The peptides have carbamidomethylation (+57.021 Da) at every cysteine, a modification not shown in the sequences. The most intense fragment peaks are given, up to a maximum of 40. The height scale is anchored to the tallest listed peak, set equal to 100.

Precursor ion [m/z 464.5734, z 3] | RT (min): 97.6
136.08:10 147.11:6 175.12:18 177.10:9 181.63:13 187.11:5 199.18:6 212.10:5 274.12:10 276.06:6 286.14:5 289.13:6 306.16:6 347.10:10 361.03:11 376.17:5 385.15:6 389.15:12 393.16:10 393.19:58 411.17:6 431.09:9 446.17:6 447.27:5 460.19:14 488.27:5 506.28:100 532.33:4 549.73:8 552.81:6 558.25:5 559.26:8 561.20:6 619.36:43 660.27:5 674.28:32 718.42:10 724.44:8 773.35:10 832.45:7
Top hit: LCDAVDVLLSMR (prob. 99%)
Mods: only the fixed ones | Elemental formula: C58H102N16O19S2 | Share of listed intensity explained: 69% | Bond coverage: 10 of 11 | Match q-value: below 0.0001 | Protein match: Terpene cyclase/mutase family member (Lss, G3H8Y0) | Location: 485-496 | Organism: Cricetulus griseus | Observed mass: 1390.698 Da | Residues whose order the peaks leave open: L1-C2
Ion assignments: 175.12 (y1), 306.16 (y2), 393.19 (y3), 506.28 (y4), 619.36 (y5), 274.12 (b2), 389.15 (b3), 460.19 (b4), 559.26 (b5), 674.28 (b6), 773.35 (b7), 289.13 (y2-NH3), 376.17 (y3-NH3), 488.27 (y4-H2O), 276.06 (int CD), 286.14 (int DAV), 347.10 (int CDA), 446.17 (int CDAV)

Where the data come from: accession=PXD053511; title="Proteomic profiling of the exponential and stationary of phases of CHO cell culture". Organism of origin: Cricetulus griseus. Recorded for this sample: strain: CHO-K1GS (non-antibody producing); material: cell pellet; medium: CD FortiCHO with 4 mM L-glutamine; treatment: cycloheximide before harvest; dose: 100 µg/ml for 5 min; time: 96 h (exponential phase). Proteolytic enzyme: trypsin. Instrument and fragmentation method: Orbitrap Eclipse, HCD.